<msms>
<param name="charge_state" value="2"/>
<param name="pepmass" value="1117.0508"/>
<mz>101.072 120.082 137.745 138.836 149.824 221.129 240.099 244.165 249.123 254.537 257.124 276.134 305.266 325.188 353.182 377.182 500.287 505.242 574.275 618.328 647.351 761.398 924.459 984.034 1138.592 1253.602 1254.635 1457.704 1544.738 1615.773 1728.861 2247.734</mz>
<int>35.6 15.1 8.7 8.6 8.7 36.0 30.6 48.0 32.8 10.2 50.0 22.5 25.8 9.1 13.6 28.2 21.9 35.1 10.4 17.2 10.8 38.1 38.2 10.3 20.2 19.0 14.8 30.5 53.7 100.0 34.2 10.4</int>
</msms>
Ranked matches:
1) TFQQLASGFDTIYGGFGQAPK, probability 0.99
Theoretical neutral mass: 2232.0851 Da
Error: +0.9 ppm
Matched intensity: 79%
Bonds covered: 12 of 20
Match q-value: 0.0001
Species: Bacillus subtilis
Neutral mass: 2232.087 Da
Fragment matches: {"imm. Q": 101.072, "imm. F": 120.082, "a2": 221.129, "y2": 244.165, "b2": 249.123, "int QQ": 257.124, "int FQ": 276.134, "b3": 377.182, "y5": 500.287, "b4": 505.242, "b5": 618.328, "y6": 647.351, "y8": 761.398, "y9": 924.459, "y11": 1138.592, "y14": 1457.704, "y15": 1544.738, "y16": 1615.773, "y17": 1728.861}

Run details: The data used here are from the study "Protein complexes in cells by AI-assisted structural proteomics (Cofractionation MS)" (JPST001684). The sample was taken from Bacillus subtilis subsp. subtilis str. 168. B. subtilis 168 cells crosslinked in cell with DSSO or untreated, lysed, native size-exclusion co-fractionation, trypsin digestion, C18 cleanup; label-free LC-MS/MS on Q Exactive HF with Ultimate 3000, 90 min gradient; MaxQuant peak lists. Experimental condition: strain: 168. Peptides were produced with trypsin as the protease.